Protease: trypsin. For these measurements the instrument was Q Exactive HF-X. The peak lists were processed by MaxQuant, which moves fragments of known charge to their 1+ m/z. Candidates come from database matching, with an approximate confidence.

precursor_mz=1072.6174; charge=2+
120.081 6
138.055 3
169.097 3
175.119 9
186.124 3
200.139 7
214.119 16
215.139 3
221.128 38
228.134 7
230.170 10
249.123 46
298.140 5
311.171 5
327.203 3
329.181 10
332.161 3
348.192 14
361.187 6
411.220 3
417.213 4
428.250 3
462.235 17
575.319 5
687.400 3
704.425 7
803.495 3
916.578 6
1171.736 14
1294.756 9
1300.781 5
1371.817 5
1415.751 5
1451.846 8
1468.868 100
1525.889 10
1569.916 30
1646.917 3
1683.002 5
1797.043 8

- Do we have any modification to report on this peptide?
  Yes, as follows: a TMT 6/10/11-plex tag on K16.

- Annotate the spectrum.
  175.119 y1 +R; 704.425 y4 +GK(tmt)D; 803.495 y5 +V; 916.578 y6 +L; 1171.736 y9 +VGV; 1300.781 y10 +E; 1371.817 y11 +A; 1468.868 y12 +P; 1569.916 y13 +T; 1683.002 y14 +I; 1797.043 y15 +N; 249.123 b2 +TF; 348.192 b3 +V; 462.235 b4 +N; 575.319 b5 +I; 687.400 y4-NH3; 1451.846 y12-NH3; 221.128 a2; 169.097 int PA; 186.124 int VN-CO; 200.139 int NI-CO; 214.119 int VN; 215.139 int IT; 228.134 int NI; 298.140 int PAE; 311.171 int NIT-H2O; 327.203 int VNI; 329.181 int NIT; 361.187 int FVN; 428.250 int VNIT; 120.081 F immonium; 230.170 tag ion

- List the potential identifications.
  1. TFVNITPAEVGVLVGK(tmt)DR	confident, 99%

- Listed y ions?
  y1, y4, y5, y6, y9, y10, y11, y12, y13, y14 and y15.

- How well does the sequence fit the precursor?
  Using the theoretical m/z of 1072.6175, one obtains an error of -0.1 ppm.

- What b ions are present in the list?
  b2, b3, b4 and b5.

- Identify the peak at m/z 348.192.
  m/z 348.192, ion b3, the first 3 residues (TFV), charge 1+.